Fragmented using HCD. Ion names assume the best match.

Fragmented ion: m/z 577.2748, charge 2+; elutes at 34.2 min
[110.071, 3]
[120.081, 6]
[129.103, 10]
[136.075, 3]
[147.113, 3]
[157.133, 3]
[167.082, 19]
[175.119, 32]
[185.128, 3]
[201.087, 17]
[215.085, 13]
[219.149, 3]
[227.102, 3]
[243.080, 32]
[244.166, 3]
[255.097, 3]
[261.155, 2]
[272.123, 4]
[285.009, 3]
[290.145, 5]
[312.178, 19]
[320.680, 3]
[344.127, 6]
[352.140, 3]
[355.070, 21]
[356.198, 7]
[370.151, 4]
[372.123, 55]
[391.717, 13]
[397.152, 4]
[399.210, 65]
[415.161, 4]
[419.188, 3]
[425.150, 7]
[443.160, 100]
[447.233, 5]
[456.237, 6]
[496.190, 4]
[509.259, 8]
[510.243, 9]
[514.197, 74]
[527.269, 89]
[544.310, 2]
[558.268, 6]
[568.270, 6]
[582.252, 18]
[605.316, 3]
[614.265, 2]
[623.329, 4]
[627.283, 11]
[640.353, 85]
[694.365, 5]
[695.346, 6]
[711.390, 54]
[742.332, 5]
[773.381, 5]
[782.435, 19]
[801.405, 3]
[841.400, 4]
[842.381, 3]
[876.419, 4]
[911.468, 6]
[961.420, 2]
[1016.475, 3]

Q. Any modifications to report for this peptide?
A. Affirmative: cyclisation to pyroglutamate on the N-terminus.

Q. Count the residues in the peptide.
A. Number of residues: 10.

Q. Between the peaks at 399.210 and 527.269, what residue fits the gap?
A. A difference of 128.059 is observed; it matches glutamine (Q), residue mass 128.059.

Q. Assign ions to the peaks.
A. 175.119 y1 +R, 312.178 y2 +H, 399.210 y3 +S, 527.269 y4 +Q, 640.353 y5 +L, 320.680 y5++, 711.390 y6 +A, 356.198 y6++, 782.435 y7 +A, 391.717 y7++, 911.468 y8 +E, 456.237 y8++, 243.080 b2 +[Gln->pyro-Glu]-QM, 372.123 b3 +E, 443.160 b4 +A, 514.197 b5 +A, 627.283 b6 +L, 509.259 y4-H2O, 510.243 y4-NH3, 623.329 y5-NH3, 694.365 y6-NH3, 447.233 y8-H2O++, 425.150 b4-H2O, 496.190 b5-H2O, 961.420 b9-H2O, 215.085 a2, 344.127 a3, 568.270 precursor-H2O++, 157.133 internal-AL-CO, 185.128 internal-AL, 201.087 internal-EA, 272.123 internal-EAA, 110.071 Imm-H

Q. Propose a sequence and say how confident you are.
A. [Gln->pyro-Glu]-QMEAALQSHR, probability 99%

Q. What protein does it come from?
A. Outer dynein arm-docking complex subunit 4 (ODAD4, Q96NG3), residues 335 to 344.

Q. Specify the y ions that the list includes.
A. y1, y2, y3, y4, y5, y6, y7 and y8.

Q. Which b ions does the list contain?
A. b2, b3, b4, b5 and b6.

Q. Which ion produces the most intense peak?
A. That peak, m/z 443.160, is b4: the first 4 residues (QMEA), charge 1+.